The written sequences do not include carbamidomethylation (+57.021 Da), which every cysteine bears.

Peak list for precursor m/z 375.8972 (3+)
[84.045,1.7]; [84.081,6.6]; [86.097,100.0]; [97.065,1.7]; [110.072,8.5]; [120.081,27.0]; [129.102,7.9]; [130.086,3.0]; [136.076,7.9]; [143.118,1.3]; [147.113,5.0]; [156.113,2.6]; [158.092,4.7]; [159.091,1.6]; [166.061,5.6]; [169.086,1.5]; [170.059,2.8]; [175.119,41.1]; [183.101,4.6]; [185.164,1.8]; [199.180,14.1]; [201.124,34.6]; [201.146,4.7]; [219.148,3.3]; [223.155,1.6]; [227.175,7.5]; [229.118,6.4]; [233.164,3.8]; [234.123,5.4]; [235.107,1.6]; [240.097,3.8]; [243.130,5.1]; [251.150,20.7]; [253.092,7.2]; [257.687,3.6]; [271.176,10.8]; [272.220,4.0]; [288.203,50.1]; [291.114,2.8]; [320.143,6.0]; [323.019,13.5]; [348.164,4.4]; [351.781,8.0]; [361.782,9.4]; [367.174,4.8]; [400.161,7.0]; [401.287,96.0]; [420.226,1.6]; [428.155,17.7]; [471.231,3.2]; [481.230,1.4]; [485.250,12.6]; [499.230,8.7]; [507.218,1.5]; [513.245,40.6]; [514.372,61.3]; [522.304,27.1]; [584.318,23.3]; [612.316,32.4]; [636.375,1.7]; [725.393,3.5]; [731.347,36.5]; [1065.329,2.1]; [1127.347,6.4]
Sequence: IHDFVLLLR (very strong, 99%)
Mods: none
Calculated monoisotopic mass: 1124.6706 Da
Explained intensity: 69%
Cleavages seen: 6 of 8
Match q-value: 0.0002
Precursor neutral mass: 1124.670 Da
Residues the ladder does not order: I1-H2, D3-F4
Ions assigned:
175.119 → y(1)
288.203 → y(2)
401.287 → y(3)
201.146 → y(3)++
514.372 → y(4)
257.687 → y(4)++
251.150 → b(2)
513.245 → b(4)
612.316 → b(5)
725.393 → b(6)
158.092 → y(1)-NH3
271.176 → y(2)-NH3
348.164 → b(3)-H2O
223.155 → a(2)
485.250 → a(4)
584.318 → a(5)
199.180 → internal LL-CO
227.175 → internal LL
253.092 → internal HD
400.161 → internal HDF
499.230 → internal HDFV
86.097 → imm L/I
110.072 → imm H
120.081 → imm F

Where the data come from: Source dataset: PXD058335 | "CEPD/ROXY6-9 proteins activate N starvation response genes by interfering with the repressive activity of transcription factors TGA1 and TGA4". Origin (species): Arabidopsis thaliana. Sample details: strain: Col-0; material: root; treatment: biotin 150 µM, 1 h; extract: streptavidin pull-down of biotinylated proteins. Peptides were produced with trypsin as the protease. The mass spectrometer used for acquisition was Q Exactive HF. Where isotope peaks gave a fragment's charge, it was converted to its singly charged m/z.